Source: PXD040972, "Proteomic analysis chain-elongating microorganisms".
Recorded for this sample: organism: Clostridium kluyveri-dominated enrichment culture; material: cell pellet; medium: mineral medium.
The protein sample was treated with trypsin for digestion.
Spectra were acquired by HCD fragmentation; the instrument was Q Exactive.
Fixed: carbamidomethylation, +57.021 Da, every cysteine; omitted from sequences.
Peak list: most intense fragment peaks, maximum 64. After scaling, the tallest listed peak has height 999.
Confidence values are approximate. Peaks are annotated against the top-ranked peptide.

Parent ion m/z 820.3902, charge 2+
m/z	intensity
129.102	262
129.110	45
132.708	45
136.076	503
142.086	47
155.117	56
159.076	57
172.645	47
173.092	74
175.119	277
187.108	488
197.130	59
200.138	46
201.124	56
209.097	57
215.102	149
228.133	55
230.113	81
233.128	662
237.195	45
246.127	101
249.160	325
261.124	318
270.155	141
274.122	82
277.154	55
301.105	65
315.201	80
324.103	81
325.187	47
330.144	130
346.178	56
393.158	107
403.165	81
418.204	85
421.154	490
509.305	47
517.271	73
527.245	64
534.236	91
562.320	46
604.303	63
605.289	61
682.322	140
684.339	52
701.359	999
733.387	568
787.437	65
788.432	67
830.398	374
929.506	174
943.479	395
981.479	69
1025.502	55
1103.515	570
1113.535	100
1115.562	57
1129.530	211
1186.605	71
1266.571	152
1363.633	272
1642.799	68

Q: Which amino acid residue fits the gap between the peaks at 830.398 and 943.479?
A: Subtraction gives 113.081, which matches the residue mass of leucine or isoleucine (L/I) (113.084).

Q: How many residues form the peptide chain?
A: 14 amino acid residues.

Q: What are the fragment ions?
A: {"136.08": "immonium Y", "175.12": "y1", "187.11": "internal SV", "228.13": "internal VGA", "233.13": "internal PY-CO", "246.13": "internal CI-CO", "249.16": "a2", "261.12": "internal PY", "274.12": "internal CI", "277.15": "b2", "324.10": "internal YC", "403.17": "internal CIE", "418.20": "y4", "421.15": "internal PYC", "517.27": "y5", "527.25": "internal PSVGAD", "534.24": "internal IPYC", "604.30": "y6", "682.32": "y12++", "684.34": "y7-NH3", "701.36": "y7", "830.40": "y8", "943.48": "y9", "1103.52": "y10", "1266.57": "y11", "1363.63": "y12"}

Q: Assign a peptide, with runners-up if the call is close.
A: YIPYCIEPSVGADR - 99%

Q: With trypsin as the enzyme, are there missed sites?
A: None were missed.

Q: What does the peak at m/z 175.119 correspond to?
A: At m/z 175.119 the ion is y1, which denotes the last residue (R), charge 1+.

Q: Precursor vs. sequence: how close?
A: -3.3 ppm, based on a calculated m/z of 820.3929.